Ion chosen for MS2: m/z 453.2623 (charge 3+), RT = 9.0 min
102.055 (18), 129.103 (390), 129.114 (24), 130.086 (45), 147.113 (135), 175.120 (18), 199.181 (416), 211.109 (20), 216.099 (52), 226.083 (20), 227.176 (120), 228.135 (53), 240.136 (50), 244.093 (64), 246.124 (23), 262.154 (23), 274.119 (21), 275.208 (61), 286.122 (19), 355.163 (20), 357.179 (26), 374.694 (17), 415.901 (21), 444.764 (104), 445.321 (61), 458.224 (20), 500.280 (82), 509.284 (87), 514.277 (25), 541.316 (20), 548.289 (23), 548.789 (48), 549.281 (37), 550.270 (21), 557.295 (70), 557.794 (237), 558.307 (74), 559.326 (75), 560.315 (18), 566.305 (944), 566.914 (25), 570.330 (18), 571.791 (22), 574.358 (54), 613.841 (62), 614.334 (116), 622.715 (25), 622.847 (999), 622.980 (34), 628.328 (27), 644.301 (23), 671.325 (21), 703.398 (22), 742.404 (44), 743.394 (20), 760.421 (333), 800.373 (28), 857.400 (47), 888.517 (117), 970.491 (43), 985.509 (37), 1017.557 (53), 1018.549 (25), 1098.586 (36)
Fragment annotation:
147.113 → y1
275.208 → y2
574.358 → y5
703.398 → y6
760.421 → y7
888.517 → y8
444.764 → y8(2+)
1017.557 → y9
509.284 → y9(2+)
566.305 → y10(2+)
622.847 → y11(2+)
227.176 → b2
970.491 → b9
129.103 → y1-H2O
130.086 → y1-NH3
743.394 → y7-NH3
500.280 → y9-H2O(2+)
557.295 → y10-H2O(2+)
557.794 → y10-NH3(2+)
613.841 → y11-H2O(2+)
614.334 → y11-NH3(2+)
199.181 → a2
216.099 → internal NE-CO
226.083 → internal NE-H2O
228.135 → internal LN
244.093 → internal NE
357.179 → internal LNE
102.055 → imm E
Possible sequences:
- ILNEKGEEGLKK (99%)
Chemical formula: C59H104N16O20; Theoretical neutral mass: 1356.7613 Da; Explained intensity: 81%; Backbone bonds with an ion: 10 of 11; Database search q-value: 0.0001; Source protein: Putative asparagine synthetase [glutamine-hydrolyzing] (asnB, Q6LYS0); Protein positions: 386-397; Measured neutral mass: 1356.765 Da; Order not shown by the fragments: E8-G9

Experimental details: The study's record names Nitratidesulfovibrio vulgaris str. Hildenborough and Methanococcus maripaludis S2. The sample: treatment: monoculture; material: whole cells; medium: CCMA medium, anaerobic, 37 °C; time: stationary phase. Cleaved with trypsin. Measured on Orbitrap Exploris 480 (HCD).